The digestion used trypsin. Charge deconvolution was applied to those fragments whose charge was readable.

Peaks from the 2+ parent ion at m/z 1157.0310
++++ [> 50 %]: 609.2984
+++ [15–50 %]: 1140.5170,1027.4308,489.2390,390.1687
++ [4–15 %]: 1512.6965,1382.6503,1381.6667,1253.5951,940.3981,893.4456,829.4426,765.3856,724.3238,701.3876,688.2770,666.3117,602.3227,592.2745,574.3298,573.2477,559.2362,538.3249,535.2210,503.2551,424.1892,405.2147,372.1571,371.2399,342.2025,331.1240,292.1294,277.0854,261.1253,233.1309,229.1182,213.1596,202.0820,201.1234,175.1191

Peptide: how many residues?
It has 20 residues.

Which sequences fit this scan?
DISNEELMQILSSEDPSSYR
Chance of being right: 99%

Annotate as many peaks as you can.
* 175.12 = y1
* 201.12 = a2
* 202.08 = SN internal
* 229.12 = b2
* 331.12 = SNE internal
* 559.24 = b5
* 592.27 = y5-NH3
* 609.30 = y5
* 688.28 = b6
* 724.32 = y6
* 940.40 = y8
* 1027.43 = y9
* 1140.52 = y10
* 1253.60 = y11
* 1381.67 = y12
* 1512.70 = y13